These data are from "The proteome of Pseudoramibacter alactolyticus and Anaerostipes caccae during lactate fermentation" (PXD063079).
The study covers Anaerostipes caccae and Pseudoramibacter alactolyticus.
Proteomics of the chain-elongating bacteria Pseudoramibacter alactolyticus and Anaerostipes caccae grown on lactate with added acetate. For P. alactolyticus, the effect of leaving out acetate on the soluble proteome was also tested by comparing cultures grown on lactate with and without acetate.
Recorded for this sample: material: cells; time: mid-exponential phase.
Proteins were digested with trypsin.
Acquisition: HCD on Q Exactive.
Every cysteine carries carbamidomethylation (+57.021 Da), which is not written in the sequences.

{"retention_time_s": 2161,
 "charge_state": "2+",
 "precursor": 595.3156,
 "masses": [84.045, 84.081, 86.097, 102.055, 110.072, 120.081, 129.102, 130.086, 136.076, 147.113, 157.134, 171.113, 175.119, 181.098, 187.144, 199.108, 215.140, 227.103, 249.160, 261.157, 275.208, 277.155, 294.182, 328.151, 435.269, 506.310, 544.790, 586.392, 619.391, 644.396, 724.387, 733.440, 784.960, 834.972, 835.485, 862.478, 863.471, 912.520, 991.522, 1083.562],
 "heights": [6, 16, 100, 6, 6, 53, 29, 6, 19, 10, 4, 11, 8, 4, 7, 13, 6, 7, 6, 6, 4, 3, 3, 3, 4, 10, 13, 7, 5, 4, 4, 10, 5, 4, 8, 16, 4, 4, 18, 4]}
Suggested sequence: TPEENLALFR
Certainty: 99%
Alternatives: none
PTMs: none; Elemental formula: C53H84N14O17; Calculated monoisotopic mass: 1188.6139 Da; Precursor error: +2.3 ppm; Matched intensity: 63%; Backbone bonds with an ion: 8 of 9; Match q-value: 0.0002; Organism: Anaerostipes caccae; Measured neutral mass: 1188.617 Da; Residues whose order the peaks leave open: L8-F9
What each peak is:
175.119  y1
435.269  y3
506.310  y4
619.391  y5
733.440  y6
862.478  y7
991.522  y8
544.790  y9(2+)
199.108  b2
328.151  b3
181.098  b2-H2O
171.113  a2
227.103  int(PE)
84.045  immonium E-H2O
86.097  immonium L/I
102.055  immonium E
120.081  immonium F